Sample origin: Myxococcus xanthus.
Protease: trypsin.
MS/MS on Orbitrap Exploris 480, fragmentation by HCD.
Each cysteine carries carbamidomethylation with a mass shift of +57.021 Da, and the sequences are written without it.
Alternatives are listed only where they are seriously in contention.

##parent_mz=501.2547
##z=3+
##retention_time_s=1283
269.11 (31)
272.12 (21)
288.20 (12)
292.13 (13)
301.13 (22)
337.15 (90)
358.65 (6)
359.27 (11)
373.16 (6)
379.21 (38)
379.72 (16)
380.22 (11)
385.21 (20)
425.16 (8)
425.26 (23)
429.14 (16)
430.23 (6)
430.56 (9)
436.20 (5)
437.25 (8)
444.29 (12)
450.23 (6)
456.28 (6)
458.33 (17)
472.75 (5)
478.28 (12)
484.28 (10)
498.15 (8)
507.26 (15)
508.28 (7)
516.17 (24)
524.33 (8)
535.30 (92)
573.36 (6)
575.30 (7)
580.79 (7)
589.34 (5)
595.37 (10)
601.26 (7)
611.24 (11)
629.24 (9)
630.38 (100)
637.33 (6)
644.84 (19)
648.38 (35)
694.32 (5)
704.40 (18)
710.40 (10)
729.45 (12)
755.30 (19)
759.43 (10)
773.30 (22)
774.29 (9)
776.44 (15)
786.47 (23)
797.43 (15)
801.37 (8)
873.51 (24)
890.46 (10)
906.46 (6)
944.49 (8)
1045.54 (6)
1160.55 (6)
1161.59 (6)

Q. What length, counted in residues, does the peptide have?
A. 14 residues long.

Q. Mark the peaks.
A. y(6) = 630.38, b(2) = 269.11, y(9) = 873.51, b(4) = 516.17, y(8) = 786.47, b(7) = 773.30, int VGD = 272.12, int GDVL = 385.21, b(7)-H2O = 755.30, y(4) = 458.33, b(3) = 429.14, y(7) = 729.45, y(3) = 359.27, b(5)-H2O = 611.24, b(5) = 629.24, b(4)-H2O = 498.15, y(9)^2+ = 437.25, a(5) = 601.26, y(5) = 573.36, b(6)^2+ = 358.65

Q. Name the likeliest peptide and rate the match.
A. MHCSISGVGDVLVK 0.99
Apparently also in the isolation window: VLKDTFSDAVHLR/3 at m/z 500.94, with y(2) = 288.20, y(3) = 425.26, b(4) = 456.28, y(5) = 595.37, b(6) = 704.40, y(6) = 710.40, y(7) = 797.43, b(8) = 906.46, y(8) = 944.49, y(9) = 1045.54